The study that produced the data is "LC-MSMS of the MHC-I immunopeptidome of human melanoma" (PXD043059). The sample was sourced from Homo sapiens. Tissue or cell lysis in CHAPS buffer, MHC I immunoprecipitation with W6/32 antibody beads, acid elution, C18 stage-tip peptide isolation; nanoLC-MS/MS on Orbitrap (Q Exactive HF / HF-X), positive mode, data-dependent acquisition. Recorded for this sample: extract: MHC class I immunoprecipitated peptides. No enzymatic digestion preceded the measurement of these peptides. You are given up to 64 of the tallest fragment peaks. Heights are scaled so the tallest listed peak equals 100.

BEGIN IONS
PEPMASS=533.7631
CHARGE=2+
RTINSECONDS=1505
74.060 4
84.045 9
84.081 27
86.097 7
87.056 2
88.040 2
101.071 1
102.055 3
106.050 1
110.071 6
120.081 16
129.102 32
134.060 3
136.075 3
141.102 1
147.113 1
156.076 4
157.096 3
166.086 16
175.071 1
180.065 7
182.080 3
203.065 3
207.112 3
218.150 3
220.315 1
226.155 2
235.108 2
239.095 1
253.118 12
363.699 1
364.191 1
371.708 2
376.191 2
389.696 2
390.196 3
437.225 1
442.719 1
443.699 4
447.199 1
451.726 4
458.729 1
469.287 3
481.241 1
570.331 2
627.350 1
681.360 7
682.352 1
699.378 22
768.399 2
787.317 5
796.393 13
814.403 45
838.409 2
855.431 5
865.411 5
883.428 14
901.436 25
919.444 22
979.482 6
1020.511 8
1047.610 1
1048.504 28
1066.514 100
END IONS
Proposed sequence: SPRKTEDSF
Confidence: 99%
Monoisotopic mass: 1065.5091 Da
Precursor error: +2.4 ppm
Intensity explained: 65%
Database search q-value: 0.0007
Precursor neutral mass: 1065.512 Da
Ions assigned: {"precursor": 1066.51, "b7": 814.40, "K-NH3 immonium": 84.08, "b8": 901.44, "b6": 699.38, "y1": 166.09, "F immonium": 120.08, "b8-H2O": 883.43, "b7-H2O": 796.39, "y2": 253.12, "E-H2O immonium": 84.05, "b6-H2O": 681.36, "y8": 979.48, "y7-NH3": 865.41, "T immonium": 74.06, "b4": 469.29, "E immonium": 102.06, "a2": 157.10, "D immonium": 88.04, "y2-H2O": 235.11, "b5": 570.33, "y8-H2O 2+": 481.24, "b6-NH3": 682.35}